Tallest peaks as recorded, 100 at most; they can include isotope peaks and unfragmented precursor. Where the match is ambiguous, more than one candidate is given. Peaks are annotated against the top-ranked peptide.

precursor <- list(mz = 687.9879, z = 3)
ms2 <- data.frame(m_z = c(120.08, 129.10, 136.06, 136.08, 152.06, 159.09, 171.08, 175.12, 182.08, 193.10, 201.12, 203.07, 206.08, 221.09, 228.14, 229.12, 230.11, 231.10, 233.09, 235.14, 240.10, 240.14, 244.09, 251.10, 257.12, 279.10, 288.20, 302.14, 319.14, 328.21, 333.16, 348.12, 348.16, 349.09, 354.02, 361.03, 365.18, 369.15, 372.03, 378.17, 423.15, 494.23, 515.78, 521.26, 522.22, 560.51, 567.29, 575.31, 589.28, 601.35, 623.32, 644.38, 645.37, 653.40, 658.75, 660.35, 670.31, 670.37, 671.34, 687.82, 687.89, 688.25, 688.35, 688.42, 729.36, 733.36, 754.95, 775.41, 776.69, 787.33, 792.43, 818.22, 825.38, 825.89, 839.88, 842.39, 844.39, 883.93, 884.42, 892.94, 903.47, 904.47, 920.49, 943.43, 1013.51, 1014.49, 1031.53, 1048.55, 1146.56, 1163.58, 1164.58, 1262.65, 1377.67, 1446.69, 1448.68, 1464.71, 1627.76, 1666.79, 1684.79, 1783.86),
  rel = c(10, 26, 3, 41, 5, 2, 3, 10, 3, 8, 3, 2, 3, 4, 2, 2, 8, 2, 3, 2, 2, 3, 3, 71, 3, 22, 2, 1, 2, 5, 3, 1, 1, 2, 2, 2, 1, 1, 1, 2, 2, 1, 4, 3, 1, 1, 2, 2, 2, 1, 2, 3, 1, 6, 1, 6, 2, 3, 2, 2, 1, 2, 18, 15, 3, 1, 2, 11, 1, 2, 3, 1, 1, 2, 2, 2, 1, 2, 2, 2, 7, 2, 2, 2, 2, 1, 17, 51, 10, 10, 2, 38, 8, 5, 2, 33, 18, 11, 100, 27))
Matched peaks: 175.12 y1, 288.20 y2, 792.43 y7, 920.49 y8, 1048.55 y9, 1163.58 y10, 1262.65 y11, 1377.67 y12, 1464.71 y13, 1627.76 y14, 1684.79 y15, 1783.86 y16, 279.10 b2, 378.17 b3, 601.35 y5-NH3, 775.41 y7-NH3, 903.47 y8-NH3, 1031.53 y9-NH3, 515.78 y9-H2O++, 1146.56 y10-NH3, 1446.69 y13-H2O, 1666.79 y15-H2O, 251.10 a2, 193.10 internal-GY-CO, 203.07 internal-SD, 221.09 internal-GY, 244.09 internal-DQ, 257.12 internal-QQ, 302.14 internal-SDV, 423.15 internal-GYSD, 136.08 imm. Y, 904.47 y8-NH3 13C, 1164.58 y10 13C
Proposed peptides:
#1 DYVGYSDVDQQSSSSRLR (very high, 99%)
Mods: none | Molecular formula: C85H132N26O34 | Monoisotopic mass: 2060.9399 Da | Explained intensity: 71% | Backbone bonds with an ion: 12 of 17 | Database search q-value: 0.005 | From protein: SUN domain-containing protein 2 (SUN2, Q9UH99) | Residues: 139-156 | Measured neutral mass: 2060.942 Da

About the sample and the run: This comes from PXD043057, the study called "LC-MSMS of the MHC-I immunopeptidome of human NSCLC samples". The sample under study is from Homo sapiens. Sample conditions: material: lung tumor tissue; clinical group: non-small cell lung carcinoma; extract: MHC class I immunoprecipitation (W6/32), eluted peptides. Data were acquired on peptides that had not been treated with a protease. The experiment used orbitrap as its mass spectrometer.